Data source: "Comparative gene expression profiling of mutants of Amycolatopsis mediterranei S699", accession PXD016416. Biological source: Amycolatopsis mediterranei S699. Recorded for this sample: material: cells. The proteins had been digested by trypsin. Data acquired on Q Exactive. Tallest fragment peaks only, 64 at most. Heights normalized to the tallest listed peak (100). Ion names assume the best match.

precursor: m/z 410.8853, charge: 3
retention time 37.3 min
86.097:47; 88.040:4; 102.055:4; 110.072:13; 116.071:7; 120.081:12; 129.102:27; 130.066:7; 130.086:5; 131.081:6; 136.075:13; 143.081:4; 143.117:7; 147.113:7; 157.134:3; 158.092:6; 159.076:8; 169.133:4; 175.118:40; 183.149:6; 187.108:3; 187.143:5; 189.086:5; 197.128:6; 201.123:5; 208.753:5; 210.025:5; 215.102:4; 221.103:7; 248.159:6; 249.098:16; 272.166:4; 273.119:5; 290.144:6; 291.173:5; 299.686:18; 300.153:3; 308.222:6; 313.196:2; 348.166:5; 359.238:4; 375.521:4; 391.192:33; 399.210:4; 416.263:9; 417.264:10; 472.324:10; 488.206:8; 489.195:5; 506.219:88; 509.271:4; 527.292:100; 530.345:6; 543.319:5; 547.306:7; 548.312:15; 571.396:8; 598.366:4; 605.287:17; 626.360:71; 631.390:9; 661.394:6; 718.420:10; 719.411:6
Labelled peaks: 175.118 -> y1 +R; 290.144 -> y2 +D; 391.192 -> y3 +T; 506.219 -> y4 +D; 605.287 -> y5 +V; 313.196 -> b3 +GVR; 527.292 -> b5 +VD; 626.360 -> b6 +V; 158.092 -> y1-17; 273.119 -> y2-17; 488.206 -> y4-18; 489.195 -> y4-17; 129.102 -> a2; 598.366 -> a6; 187.108 -> internal-VD-28; 215.102 -> internal-VD; 88.040 -> D immonium
Interpretation: GVRVDVVDTDR
Confidence: 99%
Modified residues: none
Formula: C50H87N17O19
Theoretical neutral mass: 1229.6364 Da
Precursor error: -1.9 ppm
Bonds covered: 7 of 10
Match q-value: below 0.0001
Taxon: Amycolatopsis mediterranei
Neutral mass: 1229.634 Da
Order not shown by the fragments: G1-R3, V4-D5